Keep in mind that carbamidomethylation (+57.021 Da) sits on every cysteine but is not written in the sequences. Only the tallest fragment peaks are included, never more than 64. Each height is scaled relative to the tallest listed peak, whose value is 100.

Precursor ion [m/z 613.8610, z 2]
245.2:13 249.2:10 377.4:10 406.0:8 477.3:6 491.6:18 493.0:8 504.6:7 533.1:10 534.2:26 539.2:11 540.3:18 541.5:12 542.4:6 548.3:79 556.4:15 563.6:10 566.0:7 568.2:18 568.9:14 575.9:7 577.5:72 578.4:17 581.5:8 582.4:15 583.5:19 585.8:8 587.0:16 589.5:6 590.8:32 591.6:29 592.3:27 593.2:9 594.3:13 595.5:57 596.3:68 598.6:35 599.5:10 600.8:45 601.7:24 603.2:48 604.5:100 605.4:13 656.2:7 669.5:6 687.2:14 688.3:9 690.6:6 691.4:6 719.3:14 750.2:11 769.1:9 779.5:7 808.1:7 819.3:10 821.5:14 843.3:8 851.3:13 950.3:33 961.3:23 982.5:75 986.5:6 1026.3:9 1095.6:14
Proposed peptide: YLEK(+6)PITMLL (99%)
Modifications: a heavy SILAC label on K4
Molecular formula: C52[13C]6H97N11O15S
Precursor mass error: -1.1 ppm
Intensity explained: 27%
Backbone bonds with an ion: 6 of 9
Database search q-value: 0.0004
Protein match: Dihydrolipoyllysine-residue acetyltransferase component of pyruvate dehydrogenase complex, mitochondrial (Dlat, Q8BMF4)
Stretches of unproven order: Y1-E3, P5-I6
Peak assignments:
245.2 13 y2
249.2 10 a2
377.4 10 none
406.0 8 none
477.3 6 y4
491.6 18 none
493.0 8 none
504.6 7 none
533.1 10 none
534.2 26 none
539.2 11 none
540.3 18 b4
541.5 12 none
542.4 6 none
548.3 79 b9++
556.4 15 none
563.6 10 none
566.0 7 none
568.2 18 none
568.9 14 none
575.9 7 none
577.5 72 none
578.4 17 none
581.5 8 none
582.4 15 none
583.5 19 none
585.8 8 none
587.0 16 none
589.5 6 none
590.8 32 none
591.6 29 none
592.3 27 none
593.2 9 none
594.3 13 none
595.5 57 none
596.3 68 none
598.6 35 none
599.5 10 none
600.8 45 none
601.7 24 none
603.2 48 none
604.5 100 prec-H2O++
605.4 13 none
656.2 7 none
669.5 6 none
687.2 14 none
688.3 9 none
690.6 6 none
691.4 6 none
719.3 14 none
750.2 11 none
769.1 9 none
779.5 7 none
808.1 7 none
819.3 10 none
821.5 14 y7
843.3 8 none
851.3 13 b7
950.3 33 none
961.3 23 none
982.5 75 b8
986.5 6 none
1026.3 9 none
1095.6 14 b9

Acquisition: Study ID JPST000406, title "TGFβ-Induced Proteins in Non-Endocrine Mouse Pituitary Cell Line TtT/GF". Sample source (organism): Mus musculus. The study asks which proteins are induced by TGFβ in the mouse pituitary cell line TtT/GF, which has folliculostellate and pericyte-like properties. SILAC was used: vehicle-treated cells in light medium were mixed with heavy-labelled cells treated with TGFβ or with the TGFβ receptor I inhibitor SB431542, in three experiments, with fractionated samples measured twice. Recorded for this sample: strain: TtT/GF; material: cultured cells; silac mix: vehicle (light) and TGFβ (heavy); fraction: fraction 10. Digestion protease: trypsin. The peptides were measured on LTQ Orbitrap. Fragments were measured at unit resolution, so match them within 0.5 m/z.